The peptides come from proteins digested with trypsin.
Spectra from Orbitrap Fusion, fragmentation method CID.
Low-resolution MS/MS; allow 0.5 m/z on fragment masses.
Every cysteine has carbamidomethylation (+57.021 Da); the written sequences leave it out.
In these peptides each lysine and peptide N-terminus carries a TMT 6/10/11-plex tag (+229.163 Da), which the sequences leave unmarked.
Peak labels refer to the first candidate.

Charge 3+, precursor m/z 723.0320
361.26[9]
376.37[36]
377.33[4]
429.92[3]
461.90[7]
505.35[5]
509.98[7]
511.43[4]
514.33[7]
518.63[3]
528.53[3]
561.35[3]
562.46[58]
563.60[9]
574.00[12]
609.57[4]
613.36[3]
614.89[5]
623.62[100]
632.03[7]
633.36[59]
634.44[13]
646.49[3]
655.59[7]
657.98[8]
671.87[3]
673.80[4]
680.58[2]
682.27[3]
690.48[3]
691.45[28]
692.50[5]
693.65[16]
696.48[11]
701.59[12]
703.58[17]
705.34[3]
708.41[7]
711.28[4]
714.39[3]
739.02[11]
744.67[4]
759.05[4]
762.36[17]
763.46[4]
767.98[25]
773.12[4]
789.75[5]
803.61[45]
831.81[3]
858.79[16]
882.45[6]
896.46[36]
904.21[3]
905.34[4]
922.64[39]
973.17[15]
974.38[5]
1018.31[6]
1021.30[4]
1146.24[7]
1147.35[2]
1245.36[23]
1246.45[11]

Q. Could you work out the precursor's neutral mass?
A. Taking the proton mass 1.00728 off the m/z and then multiplying by 3 gives 2166.074 Da.

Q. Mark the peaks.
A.
mz,ion
376.37,y1
562.46,y2
691.45,y3
762.36,y4
922.64,y5
511.43,y6^2+
655.59,y8^2+
767.98,y10^2+
505.35,b2
633.36,b3
509.98,b6^2+
574.00,b7^2+
623.62,b8^2+
703.58,b9^2+
739.02,b10^2+
803.61,b11^2+
896.46,b12^2+
377.33,y1 isotope
563.60,y2 isotope
634.44,b3 isotope
692.50,y3 isotope
763.46,y4 isotope

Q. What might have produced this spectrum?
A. QFQPQCQVCAEWK
Confidence: 0.99

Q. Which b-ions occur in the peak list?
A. b2, b3, b6, b7, b8, b9, b10, b11 and b12.

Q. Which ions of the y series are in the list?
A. y1, y2, y3, y4, y5, y6, y8 and y10.